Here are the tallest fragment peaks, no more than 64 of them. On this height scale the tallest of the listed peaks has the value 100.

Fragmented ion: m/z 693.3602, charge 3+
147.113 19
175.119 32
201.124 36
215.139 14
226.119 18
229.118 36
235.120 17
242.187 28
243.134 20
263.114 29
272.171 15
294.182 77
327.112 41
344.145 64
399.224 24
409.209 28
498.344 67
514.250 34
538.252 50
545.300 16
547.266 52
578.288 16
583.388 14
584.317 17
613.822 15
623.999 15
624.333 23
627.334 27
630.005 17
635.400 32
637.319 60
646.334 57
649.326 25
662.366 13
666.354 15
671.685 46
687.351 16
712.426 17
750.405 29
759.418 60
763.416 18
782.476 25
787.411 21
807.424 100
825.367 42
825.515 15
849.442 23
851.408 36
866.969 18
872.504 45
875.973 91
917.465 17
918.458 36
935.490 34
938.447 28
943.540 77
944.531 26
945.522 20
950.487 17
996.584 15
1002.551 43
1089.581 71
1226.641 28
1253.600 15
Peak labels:
mz,ion
807.42,y7
294.18,y2
344.15,VED internal
637.32,y5
538.25,y4
918.46,y8-NH3
935.49,y8
750.41,y6
409.21,y3
242.19,b2
627.33,b11-H2O++
399.22,VELG internal
147.11,y1
712.43,b6
917.47,y8-H2O
996.58,b9
1253.60,y11
825.52,b7
583.39,b5
Possible peptides: {"LKLEVELGNM[Oxidation]QGLVEDFK": "fairly high"}
Modified residues: oxidation on M10
Elemental formula: C92H152N22O30S
Error: -8.5 ppm
Share of listed intensity explained: 32%
Backbone bonds with an ion: 13 of 17
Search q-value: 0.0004
Measured neutral mass: 2077.059 Da
Order not shown by the fragments: L1-K2, L3-V5, G8-N9
Further peaks fit a co-eluting peptide: FAAEHTIFASNTSSLQITSLANSTTR, charge 4, m/z 692.85; its peaks: y1 175.12, y5 578.29, y6 649.33, y8 849.44, y9 950.49

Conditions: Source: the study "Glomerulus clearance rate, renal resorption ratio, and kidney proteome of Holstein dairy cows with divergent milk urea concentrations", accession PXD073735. Derived from Bos taurus. The peptides result from digestion with trypsin. The experiment used Q Exactive HF as its mass spectrometer.